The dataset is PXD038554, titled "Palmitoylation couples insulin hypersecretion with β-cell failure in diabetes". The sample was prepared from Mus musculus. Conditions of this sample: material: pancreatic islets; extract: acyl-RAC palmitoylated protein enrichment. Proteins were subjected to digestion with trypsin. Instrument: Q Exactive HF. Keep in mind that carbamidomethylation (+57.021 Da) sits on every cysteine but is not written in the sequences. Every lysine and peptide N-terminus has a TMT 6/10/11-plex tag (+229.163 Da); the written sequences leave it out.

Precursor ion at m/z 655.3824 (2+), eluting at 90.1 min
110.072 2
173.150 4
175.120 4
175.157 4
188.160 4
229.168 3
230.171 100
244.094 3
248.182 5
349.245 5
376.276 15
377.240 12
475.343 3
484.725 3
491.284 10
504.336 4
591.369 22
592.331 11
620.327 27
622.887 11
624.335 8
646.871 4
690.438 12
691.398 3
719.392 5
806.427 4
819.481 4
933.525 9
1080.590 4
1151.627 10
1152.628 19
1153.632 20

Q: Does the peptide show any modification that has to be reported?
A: No, none to report.

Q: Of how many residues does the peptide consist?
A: It contains 7 residues.

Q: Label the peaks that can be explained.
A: 376.276 y1 +K, 504.336 y2 +Q, 591.369 y3 +S, 690.438 y4 +V, 819.481 y5 +E, 933.525 y6 +N, 377.240 b1 +F, 491.284 b2 +N, 620.327 b3 +E, 719.392 b4 +V, 806.427 b5 +S, 349.245 a1, 592.331 a3, 691.398 a4, 646.871 parent-NH3++, 244.094 internal NE, 230.171 whole tag

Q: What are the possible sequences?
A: FNEVSQK
How sure: high, 99%
Not ruled out: none found

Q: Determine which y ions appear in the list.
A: y1, y2, y3, y4, y5 and y6.

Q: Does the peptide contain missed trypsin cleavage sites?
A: None.